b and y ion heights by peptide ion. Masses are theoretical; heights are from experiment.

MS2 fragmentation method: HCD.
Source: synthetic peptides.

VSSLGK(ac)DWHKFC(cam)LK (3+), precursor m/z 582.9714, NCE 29
147.113 0.06 = y1,
187.108 0.26 = b2,
260.197 0.05 = y2,
274.140 0.03 = b3,
416.729 0.02 = y6(2+),
420.228 0.08 = y3,
509.768 0.07 = y7(2+),
567.296 0.15 = y4,
652.334 0.12 = y9(2+),
664.343 0.04 = b11(2+),
680.845 0.95 = y10(2+),
695.391 0.11 = y5,
729.378 0.01 = b7,
737.387 0.37 = y11(2+),
780.903 1.00 = y12(2+),
824.419 1.00 = y13(2+),
832.450 0.08 = y6,
1018.529 0.07 = y7,
1133.556 0.07 = y8,
1360.683 0.03 = y10

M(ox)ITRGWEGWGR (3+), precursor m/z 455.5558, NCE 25
175.119 0.02 = y1,
209.614 0.01 = y3(2+),
232.140 0.12 = y2,
238.124 0.03 = y4(2+),
259.641 0.01 = b4(2+),
261.127 0.05 = b2,
381.192 0.04 = b6(2+),
418.220 0.08 = y3,
445.713 0.06 = b7(2+),
474.224 0.01 = b8(2+),
475.241 0.44 = y4,
502.246 0.06 = y8(2+),
552.770 1.00 = y9(2+),
575.297 0.02 = b5,
604.284 0.14 = y5,
609.312 0.25 = y10(2+),
761.376 0.05 = b6,
847.385 0.02 = y7

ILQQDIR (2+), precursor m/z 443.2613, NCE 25
175.119 0.20 = y1,
227.175 0.26 = b2,
288.203 0.29 = y2,
330.177 0.14 = y5(2+),
355.234 0.06 = b3,
386.719 0.11 = y6(2+),
403.230 0.09 = y3,
531.289 0.29 = y4,
659.347 1.00 = y5,
772.431 0.29 = y6